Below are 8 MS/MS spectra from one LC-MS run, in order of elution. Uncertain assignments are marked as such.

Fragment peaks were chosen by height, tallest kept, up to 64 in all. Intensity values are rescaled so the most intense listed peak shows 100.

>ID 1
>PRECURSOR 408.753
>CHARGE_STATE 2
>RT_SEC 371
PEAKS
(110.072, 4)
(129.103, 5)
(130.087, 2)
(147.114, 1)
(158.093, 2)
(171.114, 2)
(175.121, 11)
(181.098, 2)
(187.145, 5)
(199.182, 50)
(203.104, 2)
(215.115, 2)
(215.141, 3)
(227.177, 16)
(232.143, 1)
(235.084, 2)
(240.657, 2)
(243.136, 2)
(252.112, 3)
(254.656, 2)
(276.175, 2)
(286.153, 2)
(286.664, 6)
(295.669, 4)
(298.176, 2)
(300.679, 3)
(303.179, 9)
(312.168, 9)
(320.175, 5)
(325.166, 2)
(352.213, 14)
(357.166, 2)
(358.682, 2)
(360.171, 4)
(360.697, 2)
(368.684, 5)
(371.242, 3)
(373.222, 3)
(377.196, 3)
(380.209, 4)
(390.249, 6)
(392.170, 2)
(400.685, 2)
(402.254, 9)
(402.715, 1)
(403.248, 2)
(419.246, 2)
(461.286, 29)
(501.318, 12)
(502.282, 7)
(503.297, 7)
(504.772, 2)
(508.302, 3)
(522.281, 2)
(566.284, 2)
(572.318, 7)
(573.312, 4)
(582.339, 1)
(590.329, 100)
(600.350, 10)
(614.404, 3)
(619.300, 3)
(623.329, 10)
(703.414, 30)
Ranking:
  LLEASKR (probable)
Modified residues: none
Assigned peaks:
158.093 y1-NH3
175.121 y1
199.182 a2
227.177 b2
243.136 int. LE
286.664 y5-H2O++
295.669 y5++
352.213 y6++
373.222 y3-NH3
390.249 y3
461.286 y4
572.318 y5-H2O
590.329 y5
703.414 y6
Likely also present: TLRHDPTVAGR (3+), giving b2 215.141, y2 232.143, y3 303.179, b3 371.242, y5 503.297, b4 508.302, y6 600.350, b5 623.329

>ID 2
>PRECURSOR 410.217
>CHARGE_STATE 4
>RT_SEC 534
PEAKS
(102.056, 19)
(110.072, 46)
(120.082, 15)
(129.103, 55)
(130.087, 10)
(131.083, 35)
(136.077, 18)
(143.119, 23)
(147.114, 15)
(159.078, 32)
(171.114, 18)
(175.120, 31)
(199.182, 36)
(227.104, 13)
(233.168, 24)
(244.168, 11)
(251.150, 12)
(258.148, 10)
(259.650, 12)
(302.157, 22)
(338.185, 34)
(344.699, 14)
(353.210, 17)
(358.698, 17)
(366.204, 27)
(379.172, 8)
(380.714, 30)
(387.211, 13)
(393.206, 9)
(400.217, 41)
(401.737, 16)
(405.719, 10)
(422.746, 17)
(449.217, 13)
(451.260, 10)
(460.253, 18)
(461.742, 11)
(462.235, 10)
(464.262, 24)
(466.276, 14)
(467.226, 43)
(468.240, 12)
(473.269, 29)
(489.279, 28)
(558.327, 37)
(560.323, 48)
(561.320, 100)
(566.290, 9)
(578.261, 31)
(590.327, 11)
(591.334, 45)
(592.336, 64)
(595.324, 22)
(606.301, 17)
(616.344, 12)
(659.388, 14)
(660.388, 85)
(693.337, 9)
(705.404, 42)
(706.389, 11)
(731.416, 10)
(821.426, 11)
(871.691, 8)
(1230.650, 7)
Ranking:
  KHLASHGLTPEEYR (probable)
Modified residues: none
Assigned peaks:
102.056 imm. E
110.072 imm. H
136.077 imm. Y
175.120 y1
338.185 y2
366.204 b7++
405.719 parent-H2O++++
422.746 b8++
449.217 y3-H2O
464.262 b9-H2O++
467.226 y3
473.269 b9++
578.261 y4-H2O

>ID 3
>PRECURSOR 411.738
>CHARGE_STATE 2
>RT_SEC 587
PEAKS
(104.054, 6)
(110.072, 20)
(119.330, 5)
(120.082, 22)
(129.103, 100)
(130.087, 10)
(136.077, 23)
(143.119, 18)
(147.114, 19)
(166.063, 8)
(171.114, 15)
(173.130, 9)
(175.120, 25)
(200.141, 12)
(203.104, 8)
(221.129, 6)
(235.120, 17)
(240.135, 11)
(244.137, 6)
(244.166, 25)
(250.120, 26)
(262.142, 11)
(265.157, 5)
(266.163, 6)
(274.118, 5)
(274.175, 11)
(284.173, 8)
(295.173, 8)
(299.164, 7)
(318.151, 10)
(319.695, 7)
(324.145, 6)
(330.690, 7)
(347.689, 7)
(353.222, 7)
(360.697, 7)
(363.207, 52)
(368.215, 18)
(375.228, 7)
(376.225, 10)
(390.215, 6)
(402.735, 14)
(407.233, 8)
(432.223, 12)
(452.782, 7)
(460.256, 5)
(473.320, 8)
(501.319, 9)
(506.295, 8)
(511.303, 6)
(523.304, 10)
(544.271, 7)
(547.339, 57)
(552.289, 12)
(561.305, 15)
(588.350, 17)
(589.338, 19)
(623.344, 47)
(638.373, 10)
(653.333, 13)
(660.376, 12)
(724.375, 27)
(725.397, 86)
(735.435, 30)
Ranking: none found

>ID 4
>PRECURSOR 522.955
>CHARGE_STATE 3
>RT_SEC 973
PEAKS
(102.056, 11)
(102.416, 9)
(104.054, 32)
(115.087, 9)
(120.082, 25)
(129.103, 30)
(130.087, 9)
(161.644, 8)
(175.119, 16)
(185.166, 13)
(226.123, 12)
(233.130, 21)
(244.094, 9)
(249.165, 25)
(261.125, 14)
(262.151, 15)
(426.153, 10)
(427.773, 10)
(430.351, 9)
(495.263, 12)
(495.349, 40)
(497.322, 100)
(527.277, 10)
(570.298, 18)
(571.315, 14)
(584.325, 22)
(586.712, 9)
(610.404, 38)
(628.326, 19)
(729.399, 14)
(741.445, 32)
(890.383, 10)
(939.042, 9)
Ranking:
  NPQTNASIMLPPRK (probable)
Modified residues: none
Assigned peaks:
104.054 imm. M
129.103 y1-H2O
130.087 y1-NH3
249.165 y4++
427.773 y7++
497.322 y4
610.404 y5
741.445 y6

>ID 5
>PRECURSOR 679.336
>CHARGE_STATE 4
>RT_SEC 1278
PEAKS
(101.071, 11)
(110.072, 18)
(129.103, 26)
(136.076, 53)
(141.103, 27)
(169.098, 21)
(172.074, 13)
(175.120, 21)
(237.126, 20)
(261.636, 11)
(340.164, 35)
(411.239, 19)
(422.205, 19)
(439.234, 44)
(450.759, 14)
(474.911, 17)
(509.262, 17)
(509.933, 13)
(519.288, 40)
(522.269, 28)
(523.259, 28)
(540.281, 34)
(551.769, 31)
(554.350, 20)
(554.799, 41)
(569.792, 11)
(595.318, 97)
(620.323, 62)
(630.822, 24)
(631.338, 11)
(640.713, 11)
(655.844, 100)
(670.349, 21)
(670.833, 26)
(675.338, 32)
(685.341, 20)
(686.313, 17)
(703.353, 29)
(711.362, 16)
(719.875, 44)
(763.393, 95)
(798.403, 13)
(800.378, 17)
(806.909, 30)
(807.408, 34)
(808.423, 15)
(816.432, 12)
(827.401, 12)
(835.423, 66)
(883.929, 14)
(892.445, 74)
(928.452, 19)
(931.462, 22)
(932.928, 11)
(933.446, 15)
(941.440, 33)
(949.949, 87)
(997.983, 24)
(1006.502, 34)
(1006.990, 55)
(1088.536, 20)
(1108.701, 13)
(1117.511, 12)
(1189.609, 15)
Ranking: unassigned

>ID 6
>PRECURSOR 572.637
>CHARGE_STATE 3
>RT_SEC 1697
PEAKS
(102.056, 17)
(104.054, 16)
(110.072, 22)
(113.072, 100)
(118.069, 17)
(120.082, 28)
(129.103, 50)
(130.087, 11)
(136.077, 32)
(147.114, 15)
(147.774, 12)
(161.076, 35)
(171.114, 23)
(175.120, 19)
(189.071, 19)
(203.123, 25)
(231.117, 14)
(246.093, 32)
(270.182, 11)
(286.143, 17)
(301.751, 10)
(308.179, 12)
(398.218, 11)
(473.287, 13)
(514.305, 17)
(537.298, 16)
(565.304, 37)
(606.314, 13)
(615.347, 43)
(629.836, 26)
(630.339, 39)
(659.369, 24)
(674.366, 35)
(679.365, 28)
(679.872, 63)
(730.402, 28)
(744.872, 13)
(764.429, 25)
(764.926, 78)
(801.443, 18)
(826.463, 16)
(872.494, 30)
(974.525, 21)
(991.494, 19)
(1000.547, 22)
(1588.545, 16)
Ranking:
  GMGLVADVFSERHLGK (probable)
Modified residues: none
Assigned peaks:
102.056 imm. E
104.054 imm. M
110.072 imm. H
120.082 imm. F
129.103 y1-H2O
130.087 y1-NH3
147.114 y1
161.076 a2
189.071 b2
246.093 b3
270.182 int. GLV
286.143 int. VAD
629.836 y11++
630.339 y11++ isotope
679.365 y12++
764.429 y14++
826.463 y7

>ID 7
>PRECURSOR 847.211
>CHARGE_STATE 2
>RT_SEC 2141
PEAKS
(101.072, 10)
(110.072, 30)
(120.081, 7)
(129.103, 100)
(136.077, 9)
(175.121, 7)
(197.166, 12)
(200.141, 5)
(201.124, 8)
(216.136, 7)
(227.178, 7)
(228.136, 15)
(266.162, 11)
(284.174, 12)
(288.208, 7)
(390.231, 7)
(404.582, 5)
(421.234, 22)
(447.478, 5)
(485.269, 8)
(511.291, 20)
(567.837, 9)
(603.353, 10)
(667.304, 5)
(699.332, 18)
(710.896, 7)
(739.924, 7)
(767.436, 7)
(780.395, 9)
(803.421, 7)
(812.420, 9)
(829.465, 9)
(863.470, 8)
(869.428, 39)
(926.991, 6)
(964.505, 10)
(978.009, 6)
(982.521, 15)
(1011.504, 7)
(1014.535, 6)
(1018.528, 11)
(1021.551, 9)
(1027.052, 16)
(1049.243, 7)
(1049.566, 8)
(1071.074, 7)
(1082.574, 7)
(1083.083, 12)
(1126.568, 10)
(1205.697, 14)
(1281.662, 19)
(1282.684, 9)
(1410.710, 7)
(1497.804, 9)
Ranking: unidentified

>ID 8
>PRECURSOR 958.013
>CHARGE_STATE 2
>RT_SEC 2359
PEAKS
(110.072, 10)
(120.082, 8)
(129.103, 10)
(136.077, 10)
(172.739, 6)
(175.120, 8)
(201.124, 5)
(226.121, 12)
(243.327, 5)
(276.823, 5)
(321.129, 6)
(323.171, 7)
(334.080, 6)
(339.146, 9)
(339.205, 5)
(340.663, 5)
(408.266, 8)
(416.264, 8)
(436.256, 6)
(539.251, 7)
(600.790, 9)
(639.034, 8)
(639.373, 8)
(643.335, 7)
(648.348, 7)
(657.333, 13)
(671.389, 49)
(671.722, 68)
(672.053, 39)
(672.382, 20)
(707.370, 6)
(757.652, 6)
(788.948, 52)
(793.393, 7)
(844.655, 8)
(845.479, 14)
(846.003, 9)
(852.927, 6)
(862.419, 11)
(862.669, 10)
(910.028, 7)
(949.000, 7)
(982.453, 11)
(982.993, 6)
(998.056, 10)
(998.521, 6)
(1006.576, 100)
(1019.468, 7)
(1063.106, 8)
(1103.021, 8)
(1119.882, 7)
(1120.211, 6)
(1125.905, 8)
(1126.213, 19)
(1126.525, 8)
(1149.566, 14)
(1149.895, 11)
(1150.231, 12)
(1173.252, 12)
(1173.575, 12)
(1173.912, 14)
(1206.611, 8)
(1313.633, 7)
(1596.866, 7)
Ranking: unidentified

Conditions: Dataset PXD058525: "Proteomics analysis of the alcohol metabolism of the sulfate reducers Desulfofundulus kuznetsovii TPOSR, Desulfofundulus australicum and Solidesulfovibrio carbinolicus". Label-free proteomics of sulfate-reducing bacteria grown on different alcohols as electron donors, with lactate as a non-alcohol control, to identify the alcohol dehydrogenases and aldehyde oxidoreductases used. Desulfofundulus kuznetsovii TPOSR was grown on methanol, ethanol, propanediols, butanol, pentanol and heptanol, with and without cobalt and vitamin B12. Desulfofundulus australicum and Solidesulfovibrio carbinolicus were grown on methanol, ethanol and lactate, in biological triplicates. The protease here was trypsin. Measured on Orbitrap Exploris 480 (HCD).